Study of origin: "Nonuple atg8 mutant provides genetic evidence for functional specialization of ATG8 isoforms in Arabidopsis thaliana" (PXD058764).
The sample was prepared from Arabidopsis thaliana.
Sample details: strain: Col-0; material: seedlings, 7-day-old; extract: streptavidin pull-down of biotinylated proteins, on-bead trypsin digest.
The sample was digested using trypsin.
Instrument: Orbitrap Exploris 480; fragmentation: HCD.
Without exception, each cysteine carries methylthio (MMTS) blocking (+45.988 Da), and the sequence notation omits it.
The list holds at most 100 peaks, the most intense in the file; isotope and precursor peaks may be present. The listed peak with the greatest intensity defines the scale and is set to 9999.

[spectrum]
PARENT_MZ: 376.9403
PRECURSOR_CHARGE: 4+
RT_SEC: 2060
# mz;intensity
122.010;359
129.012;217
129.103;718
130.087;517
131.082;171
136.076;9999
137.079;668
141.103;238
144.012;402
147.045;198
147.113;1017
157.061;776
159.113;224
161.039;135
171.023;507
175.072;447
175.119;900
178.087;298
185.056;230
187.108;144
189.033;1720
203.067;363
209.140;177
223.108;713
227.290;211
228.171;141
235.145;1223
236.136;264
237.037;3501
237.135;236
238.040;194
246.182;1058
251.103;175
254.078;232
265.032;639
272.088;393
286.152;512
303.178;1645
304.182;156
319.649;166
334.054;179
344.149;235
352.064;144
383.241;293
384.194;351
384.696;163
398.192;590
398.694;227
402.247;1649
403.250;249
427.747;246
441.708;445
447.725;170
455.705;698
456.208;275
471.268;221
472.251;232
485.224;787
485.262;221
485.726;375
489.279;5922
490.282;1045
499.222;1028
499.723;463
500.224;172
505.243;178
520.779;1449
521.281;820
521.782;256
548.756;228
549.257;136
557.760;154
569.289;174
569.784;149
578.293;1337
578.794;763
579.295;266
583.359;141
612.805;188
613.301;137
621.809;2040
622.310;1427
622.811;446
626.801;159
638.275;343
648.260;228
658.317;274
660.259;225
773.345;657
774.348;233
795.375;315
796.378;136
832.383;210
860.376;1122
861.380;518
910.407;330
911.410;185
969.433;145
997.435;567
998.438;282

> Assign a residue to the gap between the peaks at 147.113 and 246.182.
The separation is 99.069, consistent with valine (V) at residue mass 99.068.

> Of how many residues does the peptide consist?
13 amino acid residues.

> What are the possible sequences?
VYSDADRDSLHVK
Confidence: 99%

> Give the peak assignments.
  129.103 y1-H2O
  130.087 y1-NH3
  136.076 imm Y
  137.079 imm Y isotope
  147.113 y1
  228.171 y2-H2O
  235.145 a2
  246.182 y2
  383.241 y3
  427.747 y7++
  472.251 int. RDSL
  485.262 y8++
  520.779 y9++
  521.281 y9++ isotope
  521.782 y9++ 2nd isotope
  569.289 y10-H2O++
  578.293 y10++
  578.794 y10++ isotope
  579.295 y10++ 2nd isotope
  583.359 y5
  612.805 y11-H2O++
  613.301 y11-H2O++ isotope
  621.809 y11++
  622.310 y11++ isotope
  622.811 y11++ 2nd isotope

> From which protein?
Methylcrotonoyl-CoA carboxylase subunit alpha, mitochondrial (MCCA, Q42523), residues 67 to 79; number of other genes with the same peptide: 2.

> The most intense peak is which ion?
You are looking at imm Y at m/z 136.076, which corresponds to the immonium ion of tyrosine.